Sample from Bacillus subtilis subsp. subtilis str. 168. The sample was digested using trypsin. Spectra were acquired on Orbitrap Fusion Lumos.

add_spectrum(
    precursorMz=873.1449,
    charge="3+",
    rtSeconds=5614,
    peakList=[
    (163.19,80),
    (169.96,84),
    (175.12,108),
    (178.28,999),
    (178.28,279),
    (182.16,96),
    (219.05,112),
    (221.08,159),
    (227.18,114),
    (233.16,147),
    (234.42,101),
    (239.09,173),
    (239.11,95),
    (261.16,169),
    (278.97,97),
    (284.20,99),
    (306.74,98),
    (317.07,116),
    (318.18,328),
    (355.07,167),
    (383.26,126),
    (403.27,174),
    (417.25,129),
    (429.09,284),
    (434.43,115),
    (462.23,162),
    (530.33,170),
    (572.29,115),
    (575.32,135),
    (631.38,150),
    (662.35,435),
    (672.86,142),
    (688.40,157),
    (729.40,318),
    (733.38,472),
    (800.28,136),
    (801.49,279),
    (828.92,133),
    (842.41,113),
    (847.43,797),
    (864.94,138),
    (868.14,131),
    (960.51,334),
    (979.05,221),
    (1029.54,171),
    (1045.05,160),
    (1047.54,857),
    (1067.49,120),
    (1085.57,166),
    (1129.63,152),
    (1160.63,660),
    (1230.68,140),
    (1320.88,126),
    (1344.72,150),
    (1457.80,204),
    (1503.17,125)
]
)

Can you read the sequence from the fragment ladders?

The precursor m/z of 873.1449 at charge 3+ translates to a neutral mass of 2616.413 Da.

y ions in order from the C-terminus, measured from water plus a proton (19.018):
y1 175.12: +156.10 = R
y? 462.23: +287.11 = possibly T + W
y? 575.32: +113.09 = L/I
y? 662.35: +87.03 = S
y? 733.38: +71.03 = A
y? 847.43: +114.05 = N
y? 960.51: +113.08 = L/I
y? 1047.54: +87.03 = S
y? 1160.63: +113.09 = L/I
Last y ion to MH+: 1456.79 = a gap (residues unknown)

Series: b; read from: N-terminus; start: a proton (1.007):
b2 261.16: +260.15 = possibly F + L/I
b3 318.18: +57.02 = G
b5 530.33: +212.15 = possibly L/I + V
b6 631.38: +101.05 = T
b7 688.40: +57.02 = G
b8 801.49: +113.09 = L/I
b? 1129.63: +328.14 = a gap (residues unknown)
b? 1230.68: +101.05 = T
b? 1344.72: +114.04 = N
b? 1457.80: +113.08 = L/I

Reading, N- to C-terminus: (260.15 Da)G(212.15 Da)TGL(328.14 Da)TNLLSLNASL(287.11 Da)R (unresolved stretches are given as masses). L = Leu or Ile.

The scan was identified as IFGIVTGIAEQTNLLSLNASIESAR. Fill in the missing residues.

The gap of 260.15 is IF, calculated 260.152.
The gap of 212.15 is IV, calculated 212.152.
The gap of 328.14 is AEQ, calculated 328.138.
The gap of 287.11 is ESA, calculated 287.112.
Total: 2616.412 Da calculated, 2616.413 Da from the precursor.

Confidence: 0.98
Assignments: [(175.12, "y1"), (227.18, "int(LL)"), (233.16, "a2"), (261.16, "b2"), (318.18, "b3"), (417.25, "int(FGIV)"), (462.23, "y4"), (530.33, "b5"), (575.32, "y5"), (631.38, "b6"), (662.35, "y6"), (688.40, "b7"), (733.38, "y7"), (801.49, "b8"), (847.43, "y8"), (864.94, "y16-NH3^2"), (960.51, "y9"), (1029.54, "y10-H2O"), (1047.54, "y10"), (1085.57, "y21-NH3^2"), (1129.63, "b11"), (1160.63, "y11"), (1230.68, "b12"), (1344.72, "b13"), (1457.80, "b14")]